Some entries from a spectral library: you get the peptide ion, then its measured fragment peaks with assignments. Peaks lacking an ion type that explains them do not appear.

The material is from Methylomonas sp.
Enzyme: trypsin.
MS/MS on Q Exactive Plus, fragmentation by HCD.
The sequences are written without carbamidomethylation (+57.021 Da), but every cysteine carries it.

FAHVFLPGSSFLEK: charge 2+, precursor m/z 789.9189
102.055	54	E immonium
110.072	888	H immonium
120.081	371	F immonium
129.103	239	y1-18
130.086	132	y1-17
147.113	171	y1
155.082	87	internal PG
209.105	69	internal AH
209.140	237	internal HV-28
237.135	208	internal HV
242.113	51	internal PGS
258.145	146	y2-18
261.158	72	internal FL
276.155	75	y2
308.172	67	internal AHV
329.145	38	internal PGSS
338.161	142	b3-18
356.171	999	b3
384.202	73	y7^2+
389.242	85	y3
427.247	115	a4
455.240	272	b4
476.211	79	internal PGSSF
497.289	41	internal HVFL
536.311	77	y4
574.311	68	a5
589.299	106	internal PGSSFL
602.309	165	b5
623.342	66	y5
680.861	40	y12^2+
687.396	51	a6
710.366	40	y6
715.393	176	b6
767.389	46	y7
846.431	69	y8-18
864.446	778	y8
977.528	131	y9
1124.597	238	y10
1223.665	92	y11
Match confidence: 0.99

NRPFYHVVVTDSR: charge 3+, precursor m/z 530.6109
110.072	999	H immonium
112.087	26	R-17 immonium
120.081	28	F immonium
136.076	127	Y immonium
157.109	13	y1-18
158.092	66	y1-17
171.149	87	internal VV-28
175.119	107	y1
199.144	58	internal VV
209.142	38	internal HV-28
217.082	17	internal TD
237.135	22	internal HV
244.141	26	y2-18
245.125	76	y2-17
254.125	55	b2-17
262.151	767	y2
271.151	71	b2
301.129	13	internal YH
360.152	23	y3-17
377.182	22	y3
408.201	391	b6^2+
457.734	89	b7^2+
461.199	35	y4-17
478.226	77	y4
487.281	33	a4
507.268	35	b8^2+
515.272	116	b4
577.294	213	y5
650.340	259	a5
658.354	16	y6-18
659.338	15	y6-17
661.311	28	b5-17
676.362	397	y6
678.336	631	b5
775.431	157	y7
787.398	66	a6
815.396	167	b6
886.469	16	a7
912.490	17	y8
914.461	14	b7
Match confidence: 0.99